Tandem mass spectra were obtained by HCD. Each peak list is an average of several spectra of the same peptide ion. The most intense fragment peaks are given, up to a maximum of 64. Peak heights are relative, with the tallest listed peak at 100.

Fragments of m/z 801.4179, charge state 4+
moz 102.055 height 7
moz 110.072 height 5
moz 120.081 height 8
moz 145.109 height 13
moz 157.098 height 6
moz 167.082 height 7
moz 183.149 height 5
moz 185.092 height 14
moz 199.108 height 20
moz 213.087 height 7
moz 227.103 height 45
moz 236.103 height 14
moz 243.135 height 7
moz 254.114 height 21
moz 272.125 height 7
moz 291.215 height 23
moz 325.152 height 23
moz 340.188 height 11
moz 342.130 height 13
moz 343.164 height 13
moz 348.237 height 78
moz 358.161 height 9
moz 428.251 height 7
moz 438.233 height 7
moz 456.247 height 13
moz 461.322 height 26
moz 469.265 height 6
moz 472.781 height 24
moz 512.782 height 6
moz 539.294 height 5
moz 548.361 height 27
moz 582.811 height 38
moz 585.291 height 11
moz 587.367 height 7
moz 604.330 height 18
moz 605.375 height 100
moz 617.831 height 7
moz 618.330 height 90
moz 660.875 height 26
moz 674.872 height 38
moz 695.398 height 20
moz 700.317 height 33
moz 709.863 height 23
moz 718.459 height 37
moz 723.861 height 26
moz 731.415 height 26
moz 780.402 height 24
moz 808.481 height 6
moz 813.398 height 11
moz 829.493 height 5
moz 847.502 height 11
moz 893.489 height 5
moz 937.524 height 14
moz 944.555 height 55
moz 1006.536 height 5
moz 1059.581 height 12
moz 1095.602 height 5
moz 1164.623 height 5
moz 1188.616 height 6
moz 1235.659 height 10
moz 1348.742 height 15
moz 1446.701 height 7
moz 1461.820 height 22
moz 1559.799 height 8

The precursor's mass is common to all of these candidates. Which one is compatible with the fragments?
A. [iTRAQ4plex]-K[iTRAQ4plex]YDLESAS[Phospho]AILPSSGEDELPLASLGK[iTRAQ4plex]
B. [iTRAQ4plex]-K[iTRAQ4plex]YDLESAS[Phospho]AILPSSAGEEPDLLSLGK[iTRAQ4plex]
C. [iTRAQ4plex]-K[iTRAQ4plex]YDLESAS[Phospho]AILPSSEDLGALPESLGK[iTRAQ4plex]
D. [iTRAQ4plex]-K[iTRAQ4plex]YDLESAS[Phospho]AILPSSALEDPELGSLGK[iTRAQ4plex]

Candidate D: [iTRAQ4plex]-K[iTRAQ4plex]YDLESAS[Phospho]AILPSSALEDPELGSLGK[iTRAQ4plex].

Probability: 0.85
Lower-ranked matches: [iTRAQ4plex]-K[iTRAQ4plex]YDLES[Phospho]ASAILPSSALEDPELGSLGK[iTRAQ4plex] (0.10)
Ions assigned, taking the likeliest candidate: 605.375 -> y5, 618.330 -> b9-H3PO4++, 348.237 -> y2, 944.555 -> y8, 227.103 -> PE internal, 582.811 -> b8-H3PO4++, 674.872 -> b10-H3PO4++, 718.459 -> y6, 461.322 -> y3, 723.861 -> b10++, 731.415 -> b11-H3PO4++, 472.781 -> y8++, 780.402 -> b11++, 291.215 -> y1, 1461.820 -> b11-H3PO4, 254.114 -> PSS-H2O internal, 199.108 -> PE-CO internal, 695.398 -> b3, 1348.742 -> b10-H3PO4, 937.524 -> b5, 185.092 -> PS internal, 343.164 -> PSSA internal, 145.109 -> intact tag, 342.130 -> EDP internal, 456.247 -> PSSAL internal, 1059.581 -> y9, 340.188 -> PEL internal, 585.291 -> PSSALE internal, 847.502 -> y7, 1235.659 -> b9-H3PO4, 358.161 -> DLE internal, 1559.799 -> b11, 102.055 -> E immonium, 243.135 -> LE internal, 587.367 -> y5-H2O, 213.087 -> DP internal, 167.082 -> PS-H2O internal, 272.125 -> PSS internal, 1188.616 -> y10, 469.265 -> b5++, 157.098 -> PS-CO internal, 512.782 -> b6++, 808.481 -> b4, 1164.623 -> b8-H3PO4, 1095.602 -> b7, 829.493 -> y7-H2O, 539.294 -> b7-H2O++